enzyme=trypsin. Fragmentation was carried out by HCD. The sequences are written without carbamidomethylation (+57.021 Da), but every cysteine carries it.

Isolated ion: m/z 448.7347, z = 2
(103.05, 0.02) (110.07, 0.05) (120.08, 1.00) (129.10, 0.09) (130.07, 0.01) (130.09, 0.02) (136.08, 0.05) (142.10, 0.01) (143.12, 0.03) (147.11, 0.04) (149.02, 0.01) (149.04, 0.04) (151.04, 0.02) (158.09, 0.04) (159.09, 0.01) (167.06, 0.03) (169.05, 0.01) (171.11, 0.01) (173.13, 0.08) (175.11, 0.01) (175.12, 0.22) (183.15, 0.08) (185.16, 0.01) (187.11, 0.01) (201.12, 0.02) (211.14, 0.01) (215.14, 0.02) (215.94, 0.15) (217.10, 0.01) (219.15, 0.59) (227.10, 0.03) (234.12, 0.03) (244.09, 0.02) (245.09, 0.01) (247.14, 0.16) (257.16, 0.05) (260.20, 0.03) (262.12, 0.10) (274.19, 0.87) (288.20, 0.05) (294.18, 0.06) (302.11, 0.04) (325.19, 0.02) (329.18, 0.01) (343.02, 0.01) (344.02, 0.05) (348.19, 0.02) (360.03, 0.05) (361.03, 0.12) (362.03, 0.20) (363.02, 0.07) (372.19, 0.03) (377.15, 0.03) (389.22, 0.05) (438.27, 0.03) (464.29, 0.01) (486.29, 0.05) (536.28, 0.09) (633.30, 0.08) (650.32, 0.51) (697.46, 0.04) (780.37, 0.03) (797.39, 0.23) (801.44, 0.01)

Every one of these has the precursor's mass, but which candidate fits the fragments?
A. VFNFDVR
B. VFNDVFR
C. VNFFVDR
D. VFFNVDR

Answer A: VFNFDVR. Matched b and y ions per candidate: 7 for A, 5 for B, 4 for C and 5 for D.

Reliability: 0.99
Assigned peaks: 120.08 -> imm. F, 274.19 -> y2, 219.15 -> a2, 650.32 -> y5, 797.39 -> y6, 175.12 -> y1, 247.14 -> b2, 262.12 -> int FN, 536.28 -> y4, 633.30 -> y5-NH3, 257.16 -> y2-NH3, 389.22 -> y3, 158.09 -> y1-NH3, 234.12 -> int FN-CO, 377.15 -> int NFD, 780.37 -> y6-NH3, 372.19 -> y3-NH3